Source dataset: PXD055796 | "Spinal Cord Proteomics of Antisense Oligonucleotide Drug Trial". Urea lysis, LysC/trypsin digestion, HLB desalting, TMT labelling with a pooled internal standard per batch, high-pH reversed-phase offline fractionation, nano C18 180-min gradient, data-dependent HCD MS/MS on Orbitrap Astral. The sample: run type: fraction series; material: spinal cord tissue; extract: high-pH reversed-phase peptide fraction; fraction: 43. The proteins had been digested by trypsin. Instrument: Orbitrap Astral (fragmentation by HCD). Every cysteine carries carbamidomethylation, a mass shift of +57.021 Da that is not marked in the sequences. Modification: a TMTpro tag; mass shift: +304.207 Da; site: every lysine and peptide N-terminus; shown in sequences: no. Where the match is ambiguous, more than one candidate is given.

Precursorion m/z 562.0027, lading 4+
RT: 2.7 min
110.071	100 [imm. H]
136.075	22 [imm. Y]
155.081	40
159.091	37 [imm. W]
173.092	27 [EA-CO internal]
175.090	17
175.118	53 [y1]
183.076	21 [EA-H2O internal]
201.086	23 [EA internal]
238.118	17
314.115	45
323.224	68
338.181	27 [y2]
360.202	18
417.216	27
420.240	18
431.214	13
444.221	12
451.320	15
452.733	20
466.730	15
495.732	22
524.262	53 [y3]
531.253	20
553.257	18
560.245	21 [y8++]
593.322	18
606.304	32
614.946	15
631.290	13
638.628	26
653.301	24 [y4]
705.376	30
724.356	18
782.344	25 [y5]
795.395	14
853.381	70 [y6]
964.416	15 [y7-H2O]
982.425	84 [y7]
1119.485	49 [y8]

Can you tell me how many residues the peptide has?
Residue count: 16.

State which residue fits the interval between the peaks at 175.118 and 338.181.
Gap 163.063: tyrosine (Y), residue mass 163.063.

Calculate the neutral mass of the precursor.
By the relation M = (m/z − 1.00728) × 4, M is 2243.982 Da.

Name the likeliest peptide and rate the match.
1. EAMASSNMHEAEEWYR 99%

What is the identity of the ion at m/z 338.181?
The signal at m/z 338.181 is annotated y2: the last 2 residues (YR), charge 1+.

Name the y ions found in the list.
y1, y2, y3, y4, y5, y6, y7 and y8.

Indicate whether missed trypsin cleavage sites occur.
No missed sites.

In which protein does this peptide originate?
Glial fibrillary acidic protein (GFAP, P14136), residues 243 to 258.